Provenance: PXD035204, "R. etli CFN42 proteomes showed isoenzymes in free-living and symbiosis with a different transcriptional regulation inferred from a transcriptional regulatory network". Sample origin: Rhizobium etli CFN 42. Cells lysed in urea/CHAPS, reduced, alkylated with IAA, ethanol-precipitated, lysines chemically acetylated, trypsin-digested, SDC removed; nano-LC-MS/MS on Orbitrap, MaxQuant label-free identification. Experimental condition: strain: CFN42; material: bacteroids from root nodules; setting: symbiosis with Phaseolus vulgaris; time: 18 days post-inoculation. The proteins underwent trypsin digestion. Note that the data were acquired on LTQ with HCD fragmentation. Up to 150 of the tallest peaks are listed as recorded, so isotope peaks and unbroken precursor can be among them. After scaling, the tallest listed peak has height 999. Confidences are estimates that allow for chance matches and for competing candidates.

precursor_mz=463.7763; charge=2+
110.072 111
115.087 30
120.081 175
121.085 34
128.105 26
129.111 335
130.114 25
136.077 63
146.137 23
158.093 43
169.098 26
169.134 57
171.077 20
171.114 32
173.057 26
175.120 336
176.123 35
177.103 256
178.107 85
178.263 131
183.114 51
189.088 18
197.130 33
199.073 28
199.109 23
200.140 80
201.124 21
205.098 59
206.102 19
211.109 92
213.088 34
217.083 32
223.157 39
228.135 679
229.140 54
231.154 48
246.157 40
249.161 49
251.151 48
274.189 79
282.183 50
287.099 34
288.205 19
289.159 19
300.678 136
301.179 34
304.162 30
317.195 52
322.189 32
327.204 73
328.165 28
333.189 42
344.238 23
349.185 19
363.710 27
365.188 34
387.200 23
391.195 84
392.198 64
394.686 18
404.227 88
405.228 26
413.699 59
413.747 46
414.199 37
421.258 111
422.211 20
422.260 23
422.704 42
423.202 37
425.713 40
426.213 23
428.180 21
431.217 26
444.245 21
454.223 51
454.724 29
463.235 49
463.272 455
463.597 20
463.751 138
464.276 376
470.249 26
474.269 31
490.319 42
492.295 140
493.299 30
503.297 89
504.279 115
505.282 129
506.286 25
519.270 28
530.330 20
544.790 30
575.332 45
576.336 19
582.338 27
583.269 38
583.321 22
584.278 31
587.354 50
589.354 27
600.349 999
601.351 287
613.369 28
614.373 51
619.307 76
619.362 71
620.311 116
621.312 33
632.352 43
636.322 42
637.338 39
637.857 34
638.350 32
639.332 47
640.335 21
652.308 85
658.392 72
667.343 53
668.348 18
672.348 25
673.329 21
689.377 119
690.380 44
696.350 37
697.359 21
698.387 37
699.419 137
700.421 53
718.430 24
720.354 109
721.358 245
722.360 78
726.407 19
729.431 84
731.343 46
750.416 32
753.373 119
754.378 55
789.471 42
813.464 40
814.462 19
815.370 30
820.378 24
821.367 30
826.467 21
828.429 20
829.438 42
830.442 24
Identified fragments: 158.093 -> y1-NH3, 175.120 -> y1, 176.123 -> y1 isotope, 200.140 -> a2, 211.109 -> b2-NH3, 228.135 -> b2, 229.140 -> b2 isotope, 246.157 -> y2, 300.678 -> y6++, 301.179 -> y6++ isotope, 317.195 -> y3, 327.204 -> b3, 387.200 -> y4-NH3, 404.227 -> y4, 405.228 -> y4 isotope, 503.297 -> y5, 582.338 -> y6-H2O, 583.321 -> y6-NH3, 600.349 -> y6, 601.351 -> y6 isotope, 699.419 -> y7, 700.421 -> y7 isotope, 813.464 -> y8, 814.462 -> y8 isotope
Peptide matches:
- LNVPVSAAR (prob. 0.99)
Mods: none
Elemental formula: C40H71N13O12
Calculated mass: 925.5345 Da
Bonds covered: 8 of 8
Precursor neutral mass: 925.538 Da
Order taken from the database: none